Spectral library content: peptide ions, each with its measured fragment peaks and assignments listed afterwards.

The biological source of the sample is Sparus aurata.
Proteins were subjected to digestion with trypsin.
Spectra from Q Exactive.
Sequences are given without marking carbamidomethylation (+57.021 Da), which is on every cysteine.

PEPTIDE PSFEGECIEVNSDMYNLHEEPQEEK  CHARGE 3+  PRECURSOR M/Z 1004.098
226.117(2066) (int PQ);
246.126(1416);
258.107(1994) (int QE);
258.144(2058) (y2-H2O);
276.153(1815) (y2);
282.890(1992);
314.148(2408) (b3-H2O);
332.158(1940) (b3);
347.100(1378) (int GEC);
373.207(1887);
403.162(1830) (int ECI);
442.029(1584);
461.202(3049) (b4);
513.228(1627) (y8(2+));
630.306(9999) (y5);
647.264(2005) (b6);
712.341(2048);
759.346(1774) (y6);
773.840(1534) (y12(2+));
785.801(2280);
807.295(1366) (b7);
888.393(3703) (y7);
920.379(1329) (b8);
932.392(1952);
981.424(1368) (y16(2+));
981.928(2198) (y16(2+)+i);
998.754(1649);
1025.447(4548) (y8);
1045.943(1567) (y17(2+));
1049.421(2614) (b9);
1068.009(2282);
1102.989(1643);
1252.571(1742) (y10);
1253.577(1904) (y10+i);
1275.543(1753) (y21(2+));
1513.786(1714);
1546.675(1618) (y12);
1749.732(1356);
1768.142(1341);
1862.781(2020) (y15)
Certainty: 0.99